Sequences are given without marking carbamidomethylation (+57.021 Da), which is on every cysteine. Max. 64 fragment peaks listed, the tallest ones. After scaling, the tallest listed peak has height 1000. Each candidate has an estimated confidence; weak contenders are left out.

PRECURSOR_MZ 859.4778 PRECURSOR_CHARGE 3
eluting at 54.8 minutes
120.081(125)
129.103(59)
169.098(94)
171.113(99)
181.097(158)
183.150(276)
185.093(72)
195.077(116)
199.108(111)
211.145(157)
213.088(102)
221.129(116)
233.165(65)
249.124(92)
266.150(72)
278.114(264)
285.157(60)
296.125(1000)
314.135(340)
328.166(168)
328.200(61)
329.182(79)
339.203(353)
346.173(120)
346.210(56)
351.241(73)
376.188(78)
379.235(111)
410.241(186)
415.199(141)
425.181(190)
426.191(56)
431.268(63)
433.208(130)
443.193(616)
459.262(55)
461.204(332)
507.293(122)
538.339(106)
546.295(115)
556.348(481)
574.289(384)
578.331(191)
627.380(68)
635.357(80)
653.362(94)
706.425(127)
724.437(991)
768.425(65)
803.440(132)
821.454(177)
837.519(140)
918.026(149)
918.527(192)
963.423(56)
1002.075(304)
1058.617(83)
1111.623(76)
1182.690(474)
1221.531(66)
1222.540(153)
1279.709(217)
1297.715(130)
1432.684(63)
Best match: [Carbamyl]-EQLAKANAGKPKDPTFIPAPIQAK (prob. 90%)
Mods: carbamylation on the N-terminus
Elemental formula: C116H190N32O34
Source protein: Angiotensinogen (AGT, P01019)
Location: 43-66
Protein's organism: Homo sapiens
Observed mass: 2575.412 Da
Residues whose order the peaks leave open: E1-K12, P14-F16, P20-I21, Q22-K24
Peak identities:
imm(F): 120.081
y1-18: 129.103
internal-PAP: 266.150
internal-DPT-18: 296.125
internal-DPT: 314.135
y3-18: 328.200
y3-17: 329.182
internal-PIQ: 339.203
y3: 346.210
internal-IPAP: 379.235
internal-APIQ: 410.241
internal-PTFI: 459.262
internal-DPTF: 461.204
internal-PAPIQ: 507.293
y5: 556.348
internal-PAPIQA: 578.331
y6: 627.380
y7: 724.437
y8: 837.519
y11: 1182.690
b12: 1279.709
y12: 1297.715

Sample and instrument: The sample under study is from Homo sapiens. Fragmentation = HCD.